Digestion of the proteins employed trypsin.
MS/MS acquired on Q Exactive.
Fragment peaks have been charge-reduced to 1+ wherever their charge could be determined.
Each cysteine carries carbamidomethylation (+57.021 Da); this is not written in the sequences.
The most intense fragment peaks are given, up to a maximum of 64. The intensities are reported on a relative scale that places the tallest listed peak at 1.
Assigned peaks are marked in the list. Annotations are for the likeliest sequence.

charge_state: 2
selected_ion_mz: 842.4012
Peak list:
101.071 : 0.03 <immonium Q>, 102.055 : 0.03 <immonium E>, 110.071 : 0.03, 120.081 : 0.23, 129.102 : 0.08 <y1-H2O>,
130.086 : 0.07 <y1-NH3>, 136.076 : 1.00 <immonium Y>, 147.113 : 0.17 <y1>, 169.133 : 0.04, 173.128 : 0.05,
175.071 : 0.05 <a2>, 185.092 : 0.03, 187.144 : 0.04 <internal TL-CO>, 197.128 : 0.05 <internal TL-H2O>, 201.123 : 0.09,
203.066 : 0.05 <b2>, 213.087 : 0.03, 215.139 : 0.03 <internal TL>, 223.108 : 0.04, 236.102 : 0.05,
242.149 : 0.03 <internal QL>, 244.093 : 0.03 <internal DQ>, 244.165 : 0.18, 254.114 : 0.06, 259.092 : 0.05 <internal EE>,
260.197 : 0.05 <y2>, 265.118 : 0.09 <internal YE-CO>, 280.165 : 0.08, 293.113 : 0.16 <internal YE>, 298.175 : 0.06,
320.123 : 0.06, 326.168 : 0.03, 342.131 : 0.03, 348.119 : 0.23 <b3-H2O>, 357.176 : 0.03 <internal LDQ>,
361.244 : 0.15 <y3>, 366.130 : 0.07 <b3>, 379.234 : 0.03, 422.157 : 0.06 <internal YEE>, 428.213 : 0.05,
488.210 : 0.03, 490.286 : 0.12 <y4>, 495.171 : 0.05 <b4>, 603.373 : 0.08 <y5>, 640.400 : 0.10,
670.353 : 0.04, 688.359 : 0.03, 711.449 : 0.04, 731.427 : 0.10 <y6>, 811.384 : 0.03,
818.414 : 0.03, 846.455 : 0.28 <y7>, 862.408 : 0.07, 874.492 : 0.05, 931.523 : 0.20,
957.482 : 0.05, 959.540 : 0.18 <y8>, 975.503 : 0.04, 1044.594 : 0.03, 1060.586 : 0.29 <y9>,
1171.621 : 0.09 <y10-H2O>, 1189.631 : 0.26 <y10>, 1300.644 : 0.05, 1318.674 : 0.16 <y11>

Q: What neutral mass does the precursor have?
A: With 1.00728 as the proton mass, (m/z − 1.00728) × 2 = 1682.788 Da.

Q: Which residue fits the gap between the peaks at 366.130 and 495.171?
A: That is a gap of 129.041, so it matches glutamate (E) (residue mass 129.043).

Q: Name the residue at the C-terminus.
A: That is lysine (K).

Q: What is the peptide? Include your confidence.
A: N(+0.98)SYEETLDQLETLK (very high)

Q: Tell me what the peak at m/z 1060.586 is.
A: m/z 1060.586 is identified as y9, representing the last 9 residues (TLDQLETLK), charge 1+.

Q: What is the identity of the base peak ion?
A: It is immonium Y at m/z 136.076: the immonium ion of tyrosine.